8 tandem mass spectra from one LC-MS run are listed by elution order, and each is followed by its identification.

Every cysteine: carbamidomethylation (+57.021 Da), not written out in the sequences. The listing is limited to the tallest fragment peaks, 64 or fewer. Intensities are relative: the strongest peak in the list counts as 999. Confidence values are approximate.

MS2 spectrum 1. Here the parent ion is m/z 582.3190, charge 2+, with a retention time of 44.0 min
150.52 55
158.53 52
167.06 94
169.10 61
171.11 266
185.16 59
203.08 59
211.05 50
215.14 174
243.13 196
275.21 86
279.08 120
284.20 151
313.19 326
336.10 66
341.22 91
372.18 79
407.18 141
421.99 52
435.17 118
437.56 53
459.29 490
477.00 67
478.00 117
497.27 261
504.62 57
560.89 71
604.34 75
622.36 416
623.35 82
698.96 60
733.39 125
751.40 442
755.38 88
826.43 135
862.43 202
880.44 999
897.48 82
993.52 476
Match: GLIEEYPSKK, probability 99%
Precursor error: +0.0 ppm
What each peak is:
171.11: b2
215.14: internal-IE-CO
243.13: internal-IE
275.21: y2
284.20: b3
313.19: internal-PSK
372.18: internal-IEE
459.29: y4
497.27: y8(2+)
622.36: y5
733.39: y6-H2O
751.40: y6
862.43: y7-H2O
880.44: y7
993.52: y8

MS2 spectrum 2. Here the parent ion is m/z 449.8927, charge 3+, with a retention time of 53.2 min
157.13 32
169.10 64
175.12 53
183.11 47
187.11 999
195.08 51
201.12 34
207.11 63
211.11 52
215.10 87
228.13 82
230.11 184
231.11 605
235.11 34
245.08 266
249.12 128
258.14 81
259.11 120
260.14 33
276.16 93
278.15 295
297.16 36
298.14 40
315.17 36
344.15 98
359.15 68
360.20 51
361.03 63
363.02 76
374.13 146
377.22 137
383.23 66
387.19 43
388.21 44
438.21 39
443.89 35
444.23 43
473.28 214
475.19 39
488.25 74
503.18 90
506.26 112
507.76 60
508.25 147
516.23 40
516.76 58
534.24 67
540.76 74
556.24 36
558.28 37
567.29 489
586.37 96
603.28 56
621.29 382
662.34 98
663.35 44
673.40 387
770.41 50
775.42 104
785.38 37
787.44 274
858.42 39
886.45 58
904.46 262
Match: DVTQELKEEEK, probability 99%
Precursor error: -0.2 ppm
What each peak is:
187.11: a2
215.10: b2
258.14: y2-H2O
259.11: y4-NH3(2+)
276.16: y2
298.14: b3-H2O
359.15: internal-TQE
387.19: y3-H2O
388.21: y6(2+)
443.89: parent-H2O(3+)
507.76: y8-H2O(2+)
508.25: y8-NH3(2+)
516.23: y4-H2O
516.76: y8(2+)
534.24: y4
558.28: y9-H2O(2+)
567.29: y9(2+)
662.34: y5
775.42: y6
886.45: y7-H2O
904.46: y7
Further peaks fit a co-eluting peptide: INSLLNAR, charge 2, m/z 450.77; its peaks: y1 175.12, b2 228.13, b3 315.17, y3 360.20, y4 473.28, y5 586.37, y6 673.40, y7 787.44

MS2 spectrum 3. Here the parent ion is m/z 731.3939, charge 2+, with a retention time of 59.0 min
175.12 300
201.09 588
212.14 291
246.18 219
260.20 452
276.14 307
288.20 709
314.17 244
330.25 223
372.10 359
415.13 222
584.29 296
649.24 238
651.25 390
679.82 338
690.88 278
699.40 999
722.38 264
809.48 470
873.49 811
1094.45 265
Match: EAIM(+15.99)KPQLM(+15.99)QLK, probability 90%
Precursor error: +0.1 ppm
What each peak is:
201.09: b2
260.20: y2
314.17: b3
699.40: parent-CH4SO(2+)
722.38: parent-H2O(2+)
809.48: y7-CH4SO
873.49: y7

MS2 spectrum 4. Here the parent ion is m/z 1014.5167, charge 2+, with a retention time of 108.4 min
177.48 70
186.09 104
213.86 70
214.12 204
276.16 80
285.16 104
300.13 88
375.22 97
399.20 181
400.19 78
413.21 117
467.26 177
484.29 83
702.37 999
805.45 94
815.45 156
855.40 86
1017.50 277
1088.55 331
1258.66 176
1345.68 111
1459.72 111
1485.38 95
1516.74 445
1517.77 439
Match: VNANIGNSGLASDIPTEVEK, probability 99%
Precursor error: +0.9 ppm
What each peak is:
186.09: internal-NA
214.12: b2
276.16: y2
285.16: b3
300.13: internal-NAN
375.22: y3
399.20: b4
413.21: internal-NANI
702.37: y6
815.45: y7
1017.50: y9
1088.55: y10
1258.66: y12
1345.68: y13
1459.72: y14
1516.74: y15

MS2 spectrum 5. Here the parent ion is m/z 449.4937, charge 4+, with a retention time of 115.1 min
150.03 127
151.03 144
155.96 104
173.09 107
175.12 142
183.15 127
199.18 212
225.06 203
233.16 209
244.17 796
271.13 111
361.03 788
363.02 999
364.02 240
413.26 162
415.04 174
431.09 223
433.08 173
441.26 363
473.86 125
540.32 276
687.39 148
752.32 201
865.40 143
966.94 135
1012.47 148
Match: RGGVAVFIDAEHALDPK, probability 90%
Precursor error: +1.8 ppm
What each peak is:
244.17: y2
413.26: a5
441.26: b5
540.32: b6
687.39: b7

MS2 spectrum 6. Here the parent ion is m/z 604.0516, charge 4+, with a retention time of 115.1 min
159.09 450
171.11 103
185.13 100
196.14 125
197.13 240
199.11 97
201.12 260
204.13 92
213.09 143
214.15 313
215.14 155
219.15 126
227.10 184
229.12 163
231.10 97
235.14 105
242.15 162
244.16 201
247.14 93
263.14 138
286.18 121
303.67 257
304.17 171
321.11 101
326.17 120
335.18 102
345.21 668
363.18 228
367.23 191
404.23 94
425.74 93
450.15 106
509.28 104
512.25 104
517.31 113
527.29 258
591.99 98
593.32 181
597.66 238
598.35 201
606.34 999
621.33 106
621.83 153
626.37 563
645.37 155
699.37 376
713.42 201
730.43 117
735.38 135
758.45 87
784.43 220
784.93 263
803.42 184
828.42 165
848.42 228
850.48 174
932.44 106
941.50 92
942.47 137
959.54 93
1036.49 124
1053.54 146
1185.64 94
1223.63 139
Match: ETIWGEYGKPEFQLEPAGHPK, probability 90%
Precursor error: +0.9 ppm
What each peak is:
159.09: immonium W
213.09: b2-H2O
231.10: b2
244.16: y2
303.67: y6(2+)
326.17: b3-H2O
363.18: internal-PAGH
509.28: y5
512.25: b4-H2O
606.34: y6
735.38: y7
942.47: y17(2+)

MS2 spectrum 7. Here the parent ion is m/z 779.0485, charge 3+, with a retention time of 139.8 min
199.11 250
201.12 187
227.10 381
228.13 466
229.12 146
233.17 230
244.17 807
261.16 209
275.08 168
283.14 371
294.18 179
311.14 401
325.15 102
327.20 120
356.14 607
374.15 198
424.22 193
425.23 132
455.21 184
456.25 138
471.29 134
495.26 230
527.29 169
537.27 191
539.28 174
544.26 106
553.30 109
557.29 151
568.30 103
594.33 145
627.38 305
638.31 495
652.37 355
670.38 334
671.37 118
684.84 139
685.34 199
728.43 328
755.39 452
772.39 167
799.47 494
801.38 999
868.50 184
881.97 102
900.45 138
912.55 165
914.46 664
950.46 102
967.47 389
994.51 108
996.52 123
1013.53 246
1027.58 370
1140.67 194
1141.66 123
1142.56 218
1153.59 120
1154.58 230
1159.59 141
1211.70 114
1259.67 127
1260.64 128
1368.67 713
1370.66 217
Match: FYLAVCNVPEEVLYTNEFK, probability 99%
Precursor error: -0.2 ppm
What each peak is:
283.14: a2
294.18: y2
311.14: b2
356.14: internal-PEE
374.15: internal-VCN
424.22: b3
455.21: internal-VPEE
495.26: b4
537.27: y4
568.30: internal-PEEVL
594.33: b5
638.31: y5
684.84: y11(2+)
685.34: y11(2+) M+1
801.38: y6
914.46: y7
967.47: b8
1013.53: y8
1142.56: y9
1368.67: y11
Further peaks fit a co-eluting peptide: VQVETIPTGSLALDIATGVGGIPK, charge 3, m/z 779.44; its peaks: b2 228.13, y2 244.17, b3 327.20, y5 471.29, b5 557.29, y7 627.38, b6 670.38, y8 728.43, y9 799.47, y10 912.55, y11 1027.58, y13 1211.70

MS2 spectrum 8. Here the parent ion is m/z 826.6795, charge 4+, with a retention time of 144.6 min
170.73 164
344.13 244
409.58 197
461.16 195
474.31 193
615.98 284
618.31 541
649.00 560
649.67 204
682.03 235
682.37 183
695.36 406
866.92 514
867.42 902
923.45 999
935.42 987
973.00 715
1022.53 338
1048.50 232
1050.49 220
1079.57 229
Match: HEDTIVQRPAEIPMDLVVLVLGMEPSEGTK, probability 90%
Precursor error: -0.0 ppm
What each peak is:
344.13: internal-PMD
615.98: b16(3+)
618.31: y6
649.00: b17(3+)
682.03: b18(3+)
695.36: b12(2+)
866.92: b15(2+)
867.42: b15(2+) M+1
923.45: b16(2+)
935.42: y9
973.00: b17(2+)
1022.53: b18(2+)
1048.50: y10

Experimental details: Origin (species): Aquifex aeolicus. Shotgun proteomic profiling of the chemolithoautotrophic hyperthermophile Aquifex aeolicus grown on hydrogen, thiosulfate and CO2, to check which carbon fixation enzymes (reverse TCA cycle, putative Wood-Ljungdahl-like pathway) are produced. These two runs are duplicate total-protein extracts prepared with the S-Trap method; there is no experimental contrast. Experimental condition: strain: VF5; material: cells; medium: SME mineral medium with thiosulfate under H2/CO2; time: late exponential phase; extract: total protein extract (5% SDS), S-Trap digestion. enzyme=trypsin. Precursors were fragmented using HCD; instrument: Q Exactive.